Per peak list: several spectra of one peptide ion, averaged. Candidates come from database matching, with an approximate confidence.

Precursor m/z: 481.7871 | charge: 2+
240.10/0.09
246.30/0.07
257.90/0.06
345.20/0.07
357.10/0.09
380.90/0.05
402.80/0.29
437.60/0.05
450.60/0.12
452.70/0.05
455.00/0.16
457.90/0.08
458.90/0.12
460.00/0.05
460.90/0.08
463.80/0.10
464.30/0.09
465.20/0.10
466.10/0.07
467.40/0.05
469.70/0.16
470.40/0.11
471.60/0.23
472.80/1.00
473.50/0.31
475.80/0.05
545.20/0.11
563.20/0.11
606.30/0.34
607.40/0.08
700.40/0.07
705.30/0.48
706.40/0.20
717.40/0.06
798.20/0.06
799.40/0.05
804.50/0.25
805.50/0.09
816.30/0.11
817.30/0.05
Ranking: {"GTVVNFVVK": "confident"}
Mods: none | Intensity explained: 59% | Protein match: Long-chain-fatty-acid--CoA ligase (fadD, P69451)
What each peak is: {"472.80": "parent-H2O(2+)", "705.30": "y(6)", "606.30": "y(5)", "402.80": "y(7)(2+)", "804.50": "y(7)", "706.40": "y(6)+i", "816.30": "b(8)", "240.10": "b(3)-H2O", "805.50": "y(7)+i", "357.10": "b(4)", "607.40": "y(5)+i", "246.30": "y(2)", "700.40": "b(7)-NH3", "345.20": "y(3)", "717.40": "b(7)", "257.90": "b(3)", "817.30": "b(8)+i"}

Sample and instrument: The sample material stems from Escherichia coli. The spectra were recorded with CID fragmentation. Fragments were measured at unit resolution, so match them within 0.5 m/z.